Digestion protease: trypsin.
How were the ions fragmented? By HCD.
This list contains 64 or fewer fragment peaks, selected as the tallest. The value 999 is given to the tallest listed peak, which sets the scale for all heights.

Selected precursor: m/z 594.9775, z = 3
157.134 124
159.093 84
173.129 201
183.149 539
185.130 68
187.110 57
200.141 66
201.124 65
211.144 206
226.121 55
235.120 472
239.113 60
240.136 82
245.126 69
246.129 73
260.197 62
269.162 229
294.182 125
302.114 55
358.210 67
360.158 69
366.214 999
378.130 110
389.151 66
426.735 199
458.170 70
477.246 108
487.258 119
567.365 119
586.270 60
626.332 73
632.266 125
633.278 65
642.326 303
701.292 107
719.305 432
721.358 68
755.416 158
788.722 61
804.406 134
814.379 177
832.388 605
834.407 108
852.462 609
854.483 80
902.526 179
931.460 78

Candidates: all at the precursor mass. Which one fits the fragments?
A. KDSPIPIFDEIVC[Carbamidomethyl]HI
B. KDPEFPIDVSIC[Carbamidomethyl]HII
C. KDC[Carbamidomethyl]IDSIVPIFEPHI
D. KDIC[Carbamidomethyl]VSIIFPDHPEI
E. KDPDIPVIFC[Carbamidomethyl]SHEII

Option C: KDC[Carbamidomethyl]IDSIVPIFEPHI. b and y ions matched: 1 for A, 0 for B, 11 for C, 0 for D and 0 for E.

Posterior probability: 0.99
Fragment matches:
366.214 → y3
852.462 → y7
832.388 → b7
183.149 → internal PI-CO
235.120 → internal PH
719.305 → b6
642.326 → y5
269.162 → y2
211.144 → internal PI
173.129 → internal SI-CO
426.735 → y7^2+
814.379 → b7-H2O
755.416 → y6
632.266 → b5
487.258 → internal PIFE
477.246 → y4-H2O
701.292 → b6-H2O
931.460 → b8
360.158 → b6^2+
389.151 → internal DC[Carbamidomethyl]I
201.124 → internal SI
226.121 → b2-H2O